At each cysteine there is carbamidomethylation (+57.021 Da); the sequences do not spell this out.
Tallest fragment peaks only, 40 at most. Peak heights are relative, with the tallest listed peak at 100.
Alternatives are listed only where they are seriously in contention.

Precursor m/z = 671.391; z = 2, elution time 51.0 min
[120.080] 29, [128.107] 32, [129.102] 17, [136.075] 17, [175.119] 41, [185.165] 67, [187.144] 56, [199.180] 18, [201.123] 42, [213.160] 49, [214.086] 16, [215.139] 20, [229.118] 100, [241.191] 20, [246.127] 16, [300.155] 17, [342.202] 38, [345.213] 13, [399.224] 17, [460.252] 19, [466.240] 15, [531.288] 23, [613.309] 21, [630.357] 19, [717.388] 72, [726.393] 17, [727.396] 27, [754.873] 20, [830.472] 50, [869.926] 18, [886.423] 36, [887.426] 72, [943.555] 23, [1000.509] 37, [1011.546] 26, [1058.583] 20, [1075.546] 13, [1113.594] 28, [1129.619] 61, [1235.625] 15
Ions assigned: 175.119 -> y1, 460.252 -> y4, 531.288 -> y5, 630.357 -> y6, 717.388 -> y7, 830.472 -> y8, 943.555 -> y9, 1058.583 -> y10, 1129.619 -> y11, 213.160 -> b2, 399.224 -> b4, 185.165 -> a2, 300.155 -> int. ADL
Peptide: LVADLLSVAGIDR
Reliability: 99%
PTMs: none; Molecular formula: C59H104N16O19; Theoretical neutral mass: 1340.7664 Da; Share of listed intensity explained: 38%; Bonds covered: 9 of 12; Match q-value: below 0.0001; Residues the ladder does not order: L1-V2, G10-D12
Probable co-eluting peptide: VELICLFYAGR, charge 2, m/z 670.85; its peaks: 229.118 -> b2, 342.202 -> b3, 466.240 -> y4, 613.309 -> y5, 726.393 -> y6, 886.423 -> y7

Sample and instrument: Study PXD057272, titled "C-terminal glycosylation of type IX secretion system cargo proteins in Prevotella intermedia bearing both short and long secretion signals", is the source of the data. Organism(s): Prevotella intermedia ATCC 25611 = DSM 20706. Peptides were produced with trypsin as the protease. MS used: Orbitrap Fusion Lumos.